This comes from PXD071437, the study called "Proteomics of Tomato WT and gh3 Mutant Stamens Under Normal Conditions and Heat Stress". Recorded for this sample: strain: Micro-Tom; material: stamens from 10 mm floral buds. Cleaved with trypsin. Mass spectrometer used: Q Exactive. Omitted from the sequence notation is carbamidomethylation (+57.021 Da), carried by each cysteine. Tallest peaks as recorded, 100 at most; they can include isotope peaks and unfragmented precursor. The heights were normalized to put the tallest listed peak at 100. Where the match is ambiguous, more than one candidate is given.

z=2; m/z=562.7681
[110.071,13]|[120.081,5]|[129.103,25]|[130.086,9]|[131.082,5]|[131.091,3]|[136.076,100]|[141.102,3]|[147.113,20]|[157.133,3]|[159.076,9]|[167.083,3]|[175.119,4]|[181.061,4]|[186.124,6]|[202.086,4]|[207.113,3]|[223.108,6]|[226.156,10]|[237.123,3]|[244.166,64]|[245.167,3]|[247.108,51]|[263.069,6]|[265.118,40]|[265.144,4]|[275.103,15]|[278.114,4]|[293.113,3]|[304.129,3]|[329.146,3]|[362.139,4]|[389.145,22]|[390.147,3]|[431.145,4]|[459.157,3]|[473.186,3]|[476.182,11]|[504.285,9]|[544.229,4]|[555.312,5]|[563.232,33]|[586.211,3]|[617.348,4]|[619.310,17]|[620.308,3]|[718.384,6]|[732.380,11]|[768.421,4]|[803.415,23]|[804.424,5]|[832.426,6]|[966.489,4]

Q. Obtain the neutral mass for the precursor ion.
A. 1123.522 Da, found by subtracting 1.00728 from the m/z and multiplying the difference by 2.

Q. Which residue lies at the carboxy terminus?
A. Lysine (K)

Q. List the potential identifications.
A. EYNVDM[Oxidation]IPK
Confidence in the match: 99%

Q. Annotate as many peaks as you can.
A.
mz,ion
136.076,imm Y
244.166,y2
265.118,a2
129.103,y1-18
389.145,b3-18
147.113,y1
619.310,y5
275.103,b2-18
476.182,internal-NVDM[Oxidation]
226.156,y2-18
130.086,y1-17
504.285,y4
263.069,internal-DM[Oxidation]
832.426,y7
718.384,y6
555.312,y5-64
362.139,internal-VDM[Oxidation]
278.114,internal-YN
768.421,y7-64
329.146,internal-NVD
293.113,b2
390.147,b3-18 M+1
245.167,y2 M+1
131.091,y1-17 M+1

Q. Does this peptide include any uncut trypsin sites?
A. Zero.

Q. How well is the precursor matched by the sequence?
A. The calculated m/z is 562.7683, so the error is -0.3 ppm.

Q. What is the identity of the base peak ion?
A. It is imm Y at m/z 136.076: the immonium ion of tyrosine.

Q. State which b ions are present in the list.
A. b2.